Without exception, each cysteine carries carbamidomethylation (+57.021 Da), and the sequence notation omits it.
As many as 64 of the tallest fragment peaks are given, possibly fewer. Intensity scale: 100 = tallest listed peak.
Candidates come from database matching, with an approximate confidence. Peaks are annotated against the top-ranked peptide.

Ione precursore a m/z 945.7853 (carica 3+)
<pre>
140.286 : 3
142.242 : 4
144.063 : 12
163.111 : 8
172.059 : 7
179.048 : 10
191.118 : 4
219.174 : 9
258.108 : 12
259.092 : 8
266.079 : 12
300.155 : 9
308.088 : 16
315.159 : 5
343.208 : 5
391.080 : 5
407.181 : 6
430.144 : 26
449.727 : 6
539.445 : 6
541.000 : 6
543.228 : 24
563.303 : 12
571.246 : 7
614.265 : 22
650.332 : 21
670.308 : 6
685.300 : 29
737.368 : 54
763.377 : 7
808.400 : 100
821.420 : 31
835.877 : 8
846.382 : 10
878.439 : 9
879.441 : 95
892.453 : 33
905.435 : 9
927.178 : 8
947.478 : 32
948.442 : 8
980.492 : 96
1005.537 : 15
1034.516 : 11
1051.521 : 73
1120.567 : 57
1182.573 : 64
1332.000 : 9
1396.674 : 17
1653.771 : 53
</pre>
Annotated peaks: y5 (563.303) | y6 +S (650.332) | y7 +S (737.368) | y8 +A (808.400) | y9 +A (879.441) | y10 +T (980.492) | y11 +A (1051.521) | y12 +M (1182.573) | b6 (821.420) | b7 +A (892.453) | b8 +L (1005.537) | b9 +D (1120.567) | b11 +FE (1396.674) | b13 +QE (1653.771) | int(EQ) (258.108) | int(ALD) (300.155)
First choice: E(me)K(me)LCYVALDFEQEMATAASSSSLEK (confidence 85%)
Monoisotopic mass: 2834.3354 Da

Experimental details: Sample from Homo sapiens. Experimental condition: material: kidney glomeruli (laser-microdissected, FFPE biopsy); clinical group: primary focal segmental glomerulosclerosis. Proteins were digested with trypsin. The measurements were made on Q Exactive.